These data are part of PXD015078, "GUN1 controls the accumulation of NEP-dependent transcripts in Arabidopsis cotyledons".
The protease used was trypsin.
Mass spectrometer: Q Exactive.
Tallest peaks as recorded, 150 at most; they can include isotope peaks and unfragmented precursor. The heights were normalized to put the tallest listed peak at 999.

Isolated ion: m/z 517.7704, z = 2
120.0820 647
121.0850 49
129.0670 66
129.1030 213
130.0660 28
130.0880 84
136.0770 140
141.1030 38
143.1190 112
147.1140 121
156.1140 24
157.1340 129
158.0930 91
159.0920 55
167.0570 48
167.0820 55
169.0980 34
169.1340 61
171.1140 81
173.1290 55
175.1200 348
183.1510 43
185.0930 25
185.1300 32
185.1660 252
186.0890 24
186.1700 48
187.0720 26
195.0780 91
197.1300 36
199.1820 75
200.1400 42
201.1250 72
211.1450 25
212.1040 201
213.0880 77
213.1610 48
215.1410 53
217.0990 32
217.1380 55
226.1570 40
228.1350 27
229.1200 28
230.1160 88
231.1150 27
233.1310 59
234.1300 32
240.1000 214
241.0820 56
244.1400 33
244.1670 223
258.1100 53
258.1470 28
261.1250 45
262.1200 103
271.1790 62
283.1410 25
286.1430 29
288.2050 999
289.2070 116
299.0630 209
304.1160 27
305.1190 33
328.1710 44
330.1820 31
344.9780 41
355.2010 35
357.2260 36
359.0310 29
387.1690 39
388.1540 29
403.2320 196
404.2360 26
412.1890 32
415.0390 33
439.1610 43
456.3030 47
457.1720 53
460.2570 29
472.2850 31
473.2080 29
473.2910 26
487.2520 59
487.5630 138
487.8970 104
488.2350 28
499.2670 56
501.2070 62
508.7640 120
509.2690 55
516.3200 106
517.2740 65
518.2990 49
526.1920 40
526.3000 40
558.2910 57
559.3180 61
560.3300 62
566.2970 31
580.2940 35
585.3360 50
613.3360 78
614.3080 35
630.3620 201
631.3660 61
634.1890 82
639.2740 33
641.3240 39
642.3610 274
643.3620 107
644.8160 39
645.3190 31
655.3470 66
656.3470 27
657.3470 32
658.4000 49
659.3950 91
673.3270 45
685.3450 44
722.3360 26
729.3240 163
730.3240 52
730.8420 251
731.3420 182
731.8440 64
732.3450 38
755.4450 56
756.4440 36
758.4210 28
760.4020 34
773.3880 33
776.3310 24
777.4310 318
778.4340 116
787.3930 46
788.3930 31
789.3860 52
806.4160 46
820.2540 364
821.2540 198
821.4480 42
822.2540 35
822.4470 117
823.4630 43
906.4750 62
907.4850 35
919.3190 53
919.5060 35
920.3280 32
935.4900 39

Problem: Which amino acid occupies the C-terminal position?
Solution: R (arginine).

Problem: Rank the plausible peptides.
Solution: QEFNIDLR, 0.99

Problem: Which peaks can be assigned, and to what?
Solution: imm. F 120.08 | imm. F 13C 121.09 | y1-NH3 158.09 | y1 175.12 | a2 230.12 | b2-H2O 240.10 | b2-NH3 241.08 | b2 258.11 | y2-NH3 271.18 | y2 288.21 | y2 13C 289.21 | b3-H2O 387.17 | b3-NH3 388.15 | y3 403.23 | y3 13C 404.24 | precursor-H2O++ 508.76 | precursor-H2O++ 13C 509.27 | y5-NH3 613.34 | y5 630.36 | y5 13C 631.37 | b6-H2O 729.32 | b6-H2O 13C 730.32 | y6-NH3 760.40 | y6 777.43 | y6 13C 778.43 | y7 906.48 | y7 13C 907.49

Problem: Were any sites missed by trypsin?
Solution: None.

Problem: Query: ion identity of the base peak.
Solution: Assignment for m/z 288.2050: y2, i.e. the last 2 residues (LR), charge 1+.

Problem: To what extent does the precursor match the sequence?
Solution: Taking 517.7669 as the calculated m/z, the error equals +6.7 ppm.

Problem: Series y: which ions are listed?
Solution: y1, y2, y3, y5, y6 and y7.